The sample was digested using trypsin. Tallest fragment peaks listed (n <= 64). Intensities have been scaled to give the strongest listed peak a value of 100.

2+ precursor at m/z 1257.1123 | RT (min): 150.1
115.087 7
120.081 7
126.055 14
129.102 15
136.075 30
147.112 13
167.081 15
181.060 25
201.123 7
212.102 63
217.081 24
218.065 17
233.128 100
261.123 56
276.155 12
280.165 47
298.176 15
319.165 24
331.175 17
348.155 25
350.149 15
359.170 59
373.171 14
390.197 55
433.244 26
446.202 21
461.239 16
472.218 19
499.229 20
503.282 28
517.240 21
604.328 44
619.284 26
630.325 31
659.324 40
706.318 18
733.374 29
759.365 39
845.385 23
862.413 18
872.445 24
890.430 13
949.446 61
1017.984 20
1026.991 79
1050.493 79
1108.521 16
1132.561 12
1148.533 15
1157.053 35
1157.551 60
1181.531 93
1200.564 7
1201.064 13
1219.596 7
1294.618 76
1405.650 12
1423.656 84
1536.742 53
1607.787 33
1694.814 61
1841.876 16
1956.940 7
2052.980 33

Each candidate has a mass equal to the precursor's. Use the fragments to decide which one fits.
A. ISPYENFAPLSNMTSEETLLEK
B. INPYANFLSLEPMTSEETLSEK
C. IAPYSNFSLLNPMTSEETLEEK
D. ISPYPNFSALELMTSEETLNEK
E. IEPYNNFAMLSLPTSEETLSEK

D, sequence ISPYPNFSALELMTSEETLNEK.

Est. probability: 0.99
Matched peaks: 120.081 is immonium F, 129.102 is y1-H2O, 136.075 is immonium Y, 147.112 is y1, 201.123 is b2, 212.102 is internal PN, 217.081 is internal SE, 233.128 is internal PY-CO, 261.123 is internal PY, 276.155 is y2, 280.165 is b3-H2O, 298.176 is b3, 348.155 is internal SPY, 359.170 is internal PNF, 373.171 is y3-NH3, 390.197 is y3, 433.244 is a4, 446.202 is internal PNFS, 461.239 is b4, 472.218 is internal PYPN, 503.282 is y4, 517.240 is internal PNFSA, 604.328 is y5, 619.284 is internal PYPNF, 630.325 is internal PNFSAL, 706.318 is internal PYPNFS, 733.374 is y6, 845.385 is y7-NH3, 862.413 is y7, 949.446 is y8, 1017.984 is y18-H2O^2, 1026.991 is y18^2, 1050.493 is y9, 1108.521 is y19^2, 1148.533 is y20-NH3^2, 1157.053 is y20^2, 1157.551 is y20^2 iso1, 1181.531 is y10, 1200.564 is y21^2, 1201.064 is y21^2 iso1, 1219.596 is b11, 1294.618 is y11, 1405.650 is y12-H2O, 1423.656 is y12, 1536.742 is y13, 1607.787 is y14, 1694.814 is y15, 1841.876 is y16, 2052.980 is y18